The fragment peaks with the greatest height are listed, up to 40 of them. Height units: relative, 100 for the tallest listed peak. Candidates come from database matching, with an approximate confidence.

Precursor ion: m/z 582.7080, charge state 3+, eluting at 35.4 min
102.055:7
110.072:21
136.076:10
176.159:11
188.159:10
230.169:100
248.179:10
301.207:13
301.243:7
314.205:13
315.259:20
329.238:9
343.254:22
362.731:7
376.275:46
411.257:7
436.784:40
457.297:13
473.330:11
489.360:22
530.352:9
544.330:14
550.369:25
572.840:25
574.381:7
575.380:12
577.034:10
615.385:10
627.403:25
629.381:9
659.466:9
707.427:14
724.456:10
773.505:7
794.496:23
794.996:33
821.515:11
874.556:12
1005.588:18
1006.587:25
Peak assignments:
m/z 376.275: y1 +K[+229.1629]
m/z 489.360: y2 +I
m/z 659.466: y4 +GI
m/z 773.505: y5 +N
m/z 874.556: y6 +T
m/z 329.238: b1 +[+229.1629]-V
m/z 436.784: b4++ +K[+229.1629]AD
m/z 544.330: b6++ +TN
m/z 572.840: b7++ +G
m/z 629.381: b8++ +I
m/z 301.243: a1
m/z 577.034: precursor-NH3+++
m/z 230.169: intact tag
Shortlist:
  [+229.1629]-VK[+229.1629]ADTNGIIK[+229.1629] (confidence 99%)
Chemical formula: C70[13C]12H143N16[15N]3O21
Calculated monoisotopic mass: 1745.1020 Da
Precursor error: +0.1 ppm
Bond coverage: 7 of 9
Protein match: ATP-dependent RNA helicase DDX19A (DDX19A, Q9NUU7)
Protein's organism: Homo sapiens
Precursor neutral mass: 1745.102 Da

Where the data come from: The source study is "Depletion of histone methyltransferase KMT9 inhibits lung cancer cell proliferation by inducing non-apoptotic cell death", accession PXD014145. The analysed material came from Homo sapiens. Experimental condition: strain: A549; material: cells; time: 3 days after transfection; medium: DMEM with 10% fetal calf serum; mixed conditions: siControl and siKMT9alpha knock-down, 4 replicates each. Enzyme: trypsin. Instrument: Q Exactive, HCD.